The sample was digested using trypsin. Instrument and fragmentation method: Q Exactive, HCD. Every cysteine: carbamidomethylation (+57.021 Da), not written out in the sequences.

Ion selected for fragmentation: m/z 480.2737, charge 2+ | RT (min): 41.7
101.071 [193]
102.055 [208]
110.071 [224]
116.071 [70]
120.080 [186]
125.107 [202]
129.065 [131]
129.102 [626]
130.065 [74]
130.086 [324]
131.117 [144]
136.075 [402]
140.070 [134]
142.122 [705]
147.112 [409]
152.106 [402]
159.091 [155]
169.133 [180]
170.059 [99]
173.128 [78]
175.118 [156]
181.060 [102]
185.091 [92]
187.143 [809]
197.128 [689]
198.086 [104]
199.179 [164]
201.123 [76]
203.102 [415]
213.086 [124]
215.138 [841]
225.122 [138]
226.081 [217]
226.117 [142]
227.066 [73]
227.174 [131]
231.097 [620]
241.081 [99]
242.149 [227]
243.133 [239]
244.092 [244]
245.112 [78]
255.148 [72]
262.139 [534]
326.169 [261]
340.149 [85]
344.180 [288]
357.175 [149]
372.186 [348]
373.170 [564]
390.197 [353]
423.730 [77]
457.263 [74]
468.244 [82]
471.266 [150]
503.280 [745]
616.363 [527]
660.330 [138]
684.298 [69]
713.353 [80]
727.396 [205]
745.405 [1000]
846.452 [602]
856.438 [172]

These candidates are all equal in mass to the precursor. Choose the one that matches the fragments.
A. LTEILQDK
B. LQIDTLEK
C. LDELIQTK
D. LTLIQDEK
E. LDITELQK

Best fit: A

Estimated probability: 99%
Peak identities: 101.071: Q immonium; 102.055: E immonium; 129.102: y1-H2O; 130.086: y1-NH3; 147.112: y1; 187.143: a2; 197.128: b2-H2O; 199.179: int IL-CO; 203.102: int TE-CO; 213.086: int TE-H2O; 215.138: b2; 225.122: int EI-H2O; 227.174: int IL; 231.097: int TE; 242.149: int LQ; 243.133: int EI; 244.092: int QD; 245.112: y2-NH3; 262.139: y2; 326.169: b3-H2O; 344.180: b3; 357.175: int LQD; 372.186: y3-H2O; 373.170: y3-NH3; 390.197: y3; 423.730: y7++; 457.263: b4; 471.266: p-H2O++; 503.280: y4; 616.363: y5; 727.396: y6-H2O; 745.405: y6; 846.452: y7